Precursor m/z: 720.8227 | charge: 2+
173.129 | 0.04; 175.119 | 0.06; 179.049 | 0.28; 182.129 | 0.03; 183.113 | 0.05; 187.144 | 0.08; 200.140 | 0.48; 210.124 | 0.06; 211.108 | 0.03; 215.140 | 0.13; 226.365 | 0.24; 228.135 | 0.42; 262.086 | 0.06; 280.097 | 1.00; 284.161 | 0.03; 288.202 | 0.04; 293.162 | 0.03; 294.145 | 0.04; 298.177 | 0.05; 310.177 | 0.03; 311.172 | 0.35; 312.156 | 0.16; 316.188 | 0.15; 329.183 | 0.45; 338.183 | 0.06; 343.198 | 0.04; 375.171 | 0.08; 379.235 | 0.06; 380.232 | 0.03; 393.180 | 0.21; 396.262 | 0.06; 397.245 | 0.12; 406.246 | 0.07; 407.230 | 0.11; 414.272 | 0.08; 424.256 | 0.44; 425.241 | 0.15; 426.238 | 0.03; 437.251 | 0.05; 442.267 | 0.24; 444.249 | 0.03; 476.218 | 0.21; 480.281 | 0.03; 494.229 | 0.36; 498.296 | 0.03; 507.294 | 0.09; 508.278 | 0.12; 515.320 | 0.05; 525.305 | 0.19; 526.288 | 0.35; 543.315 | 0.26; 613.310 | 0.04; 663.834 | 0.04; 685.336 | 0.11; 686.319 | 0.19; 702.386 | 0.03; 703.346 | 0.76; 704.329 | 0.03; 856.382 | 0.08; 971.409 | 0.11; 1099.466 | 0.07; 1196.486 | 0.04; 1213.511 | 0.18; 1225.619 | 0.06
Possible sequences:
* [Carbamidomethyl]-GLNQDC[Carbamidomethyl]C[Carbamidomethyl]VVYR 0.55
Peak annotations:
175.119 y1
200.140 a2
210.124 b2-18
228.135 b2
338.183 y2
437.251 y3
856.382 y6
971.409 y7
1099.466 y8
1196.486 y9-17
1213.511 y9

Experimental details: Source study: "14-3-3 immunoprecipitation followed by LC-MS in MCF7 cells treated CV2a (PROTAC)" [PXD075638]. Material from Homo sapiens was analysed. Conditions of this sample: strain: MCF7; material: cells; extract: pan-14-3-3 immunoprecipitation. Protease used: trypsin. Mass spectrometer: Orbitrap Exploris 480. Fragmentation method: HCD.